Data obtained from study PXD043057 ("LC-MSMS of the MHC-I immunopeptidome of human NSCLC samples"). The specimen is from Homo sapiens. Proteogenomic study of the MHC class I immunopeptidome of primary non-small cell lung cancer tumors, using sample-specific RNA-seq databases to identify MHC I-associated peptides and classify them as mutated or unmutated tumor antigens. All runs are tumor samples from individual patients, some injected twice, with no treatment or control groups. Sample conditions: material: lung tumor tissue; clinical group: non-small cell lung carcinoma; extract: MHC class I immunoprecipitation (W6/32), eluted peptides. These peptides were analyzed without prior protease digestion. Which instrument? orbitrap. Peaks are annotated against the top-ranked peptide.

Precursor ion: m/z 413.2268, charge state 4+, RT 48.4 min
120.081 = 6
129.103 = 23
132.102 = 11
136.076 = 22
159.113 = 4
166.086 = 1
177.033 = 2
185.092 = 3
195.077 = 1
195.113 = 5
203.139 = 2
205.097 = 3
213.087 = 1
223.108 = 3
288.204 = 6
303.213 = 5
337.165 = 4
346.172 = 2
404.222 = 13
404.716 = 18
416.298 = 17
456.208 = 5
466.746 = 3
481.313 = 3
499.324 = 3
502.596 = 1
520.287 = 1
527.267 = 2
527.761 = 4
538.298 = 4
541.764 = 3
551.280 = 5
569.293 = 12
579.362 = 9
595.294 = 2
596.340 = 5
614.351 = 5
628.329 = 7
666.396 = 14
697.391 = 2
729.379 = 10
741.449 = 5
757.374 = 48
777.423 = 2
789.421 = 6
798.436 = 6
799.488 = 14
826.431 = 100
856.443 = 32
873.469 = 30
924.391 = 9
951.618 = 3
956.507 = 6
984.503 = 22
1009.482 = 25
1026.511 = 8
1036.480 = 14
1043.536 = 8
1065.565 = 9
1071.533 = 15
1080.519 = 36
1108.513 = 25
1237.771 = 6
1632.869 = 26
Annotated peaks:
* 303.21 = y_2 +RK
* 416.30 = y_3 +I
* 579.36 = y_4 +Y
* 666.40 = y_5 +S
* 628.33 = b_4
* 757.37 = b_5 +E
* 856.44 = b_6 +V
* 984.50 = b_7 +Q
* 1071.53 = b_8 +S
* 129.10 = y_1-H2O
* 777.42 = y_6-NH3
* 527.27 = b_8-H2O++
* 527.76 = b_8-NH3++
* 729.38 = a_5
* 956.51 = a_7
* 1043.54 = a_8
* 520.29 = int(SYIR)
* 136.08 = immonium Y
Ranked matches:
  RRWEEVQSYIRK, probability 99%
Mods: none
Molecular formula: C73H116N24O20
Precursor error: -1.0 ppm
Share of listed intensity explained: 35%
Species: Homo sapiens
Observed mass: 1648.878 Da
Order not fixed by the main ion series: R1-E4, R11-K12